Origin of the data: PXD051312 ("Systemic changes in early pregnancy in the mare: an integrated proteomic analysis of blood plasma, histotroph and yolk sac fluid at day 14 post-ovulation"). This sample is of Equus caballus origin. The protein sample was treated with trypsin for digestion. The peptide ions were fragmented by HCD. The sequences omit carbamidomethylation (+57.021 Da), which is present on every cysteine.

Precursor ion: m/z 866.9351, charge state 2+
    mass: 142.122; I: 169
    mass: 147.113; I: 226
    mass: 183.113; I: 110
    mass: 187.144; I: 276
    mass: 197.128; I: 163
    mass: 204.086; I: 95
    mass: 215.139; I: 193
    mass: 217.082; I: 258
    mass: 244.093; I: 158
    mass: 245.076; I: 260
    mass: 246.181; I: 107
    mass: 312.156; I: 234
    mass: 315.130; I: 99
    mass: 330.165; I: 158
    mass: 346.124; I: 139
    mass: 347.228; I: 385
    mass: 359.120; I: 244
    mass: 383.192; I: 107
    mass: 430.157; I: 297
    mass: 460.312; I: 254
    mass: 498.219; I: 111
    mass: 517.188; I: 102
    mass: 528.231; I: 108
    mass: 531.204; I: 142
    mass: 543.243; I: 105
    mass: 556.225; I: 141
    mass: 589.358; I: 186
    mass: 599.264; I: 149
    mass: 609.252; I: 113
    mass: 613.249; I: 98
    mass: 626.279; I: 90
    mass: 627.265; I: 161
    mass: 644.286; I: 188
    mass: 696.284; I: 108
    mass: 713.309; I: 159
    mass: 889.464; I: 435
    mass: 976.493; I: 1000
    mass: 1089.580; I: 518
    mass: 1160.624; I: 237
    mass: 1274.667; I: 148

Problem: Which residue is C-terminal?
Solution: It is lysine (K).

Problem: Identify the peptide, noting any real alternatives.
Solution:
- LTDENALSGNEELTVK (99%)

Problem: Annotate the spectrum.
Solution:
| m/z | ion |
|---|---|
| 147.113 | y1 |
| 187.144 | a2 |
| 197.128 | b2-H2O |
| 215.139 | b2 |
| 217.082 | int TD |
| 244.093 | int EN |
| 245.076 | int DE |
| 246.181 | y2 |
| 312.156 | b3-H2O |
| 315.130 | int ENA |
| 330.165 | b3 |
| 346.124 | int TDE |
| 347.228 | y3 |
| 359.120 | int DEN |
| 430.157 | int DENA |
| 460.312 | y4 |
| 556.225 | b5-NH3 |
| 589.358 | y5 |
| 626.279 | b6-H2O |
| 627.265 | b6-NH3 |
| 644.286 | b6 |
| 889.464 | y8 |
| 976.493 | y9 |
| 1089.580 | y10 |
| 1160.624 | y11 |
| 1274.667 | y12 |